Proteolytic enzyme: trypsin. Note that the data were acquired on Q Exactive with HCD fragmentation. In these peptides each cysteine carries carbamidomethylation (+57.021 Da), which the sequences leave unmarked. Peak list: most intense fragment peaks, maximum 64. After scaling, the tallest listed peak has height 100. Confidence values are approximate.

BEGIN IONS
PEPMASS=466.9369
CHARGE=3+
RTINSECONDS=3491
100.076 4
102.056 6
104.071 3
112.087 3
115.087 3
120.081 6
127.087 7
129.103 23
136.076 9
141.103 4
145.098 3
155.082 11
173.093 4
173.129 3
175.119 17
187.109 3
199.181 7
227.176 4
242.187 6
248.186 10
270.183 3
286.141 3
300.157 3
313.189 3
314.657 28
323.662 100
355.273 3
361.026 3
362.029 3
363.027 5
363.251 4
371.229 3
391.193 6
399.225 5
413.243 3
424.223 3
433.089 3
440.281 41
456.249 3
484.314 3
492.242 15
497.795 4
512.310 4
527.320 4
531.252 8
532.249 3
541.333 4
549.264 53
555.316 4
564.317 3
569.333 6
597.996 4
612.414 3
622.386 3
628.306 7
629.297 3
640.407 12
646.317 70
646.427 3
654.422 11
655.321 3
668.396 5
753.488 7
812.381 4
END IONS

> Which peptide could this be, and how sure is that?
1) IKILEGVPGTSER [0.99]

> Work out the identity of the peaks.
102.06 [immonium E], 112.09 [immonium R-NH3], 127.09 [internal PG-CO], 155.08 [internal PG], 175.12 [y1], 199.18 [internal IL-CO], 227.18 [internal IL], 242.19 [b2], 286.14 [internal EGV], 300.16 [internal LEG], 314.66 [y6-H2O(2+)], 323.66 [y6(2+)], 355.27 [b3], 391.19 [y3], 399.23 [internal LEGV], 413.24 [internal ILEG], 484.31 [internal KILE], 492.24 [y4], 531.25 [y5-H2O], 549.26 [y5], 628.31 [y6-H2O], 646.32 [y6], 654.42 [b6], 753.49 [b7]

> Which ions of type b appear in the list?
b2, b3, b6 and b7.

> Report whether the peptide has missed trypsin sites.
The enzyme failed to cut after K2, giving a count of 1.

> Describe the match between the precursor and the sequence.
With a calculated m/z of 466.9366, the error comes to +0.7 ppm.

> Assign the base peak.
Identity of m/z 323.662: y6(2+) - the last 6 residues (PGTSER), charge 2+.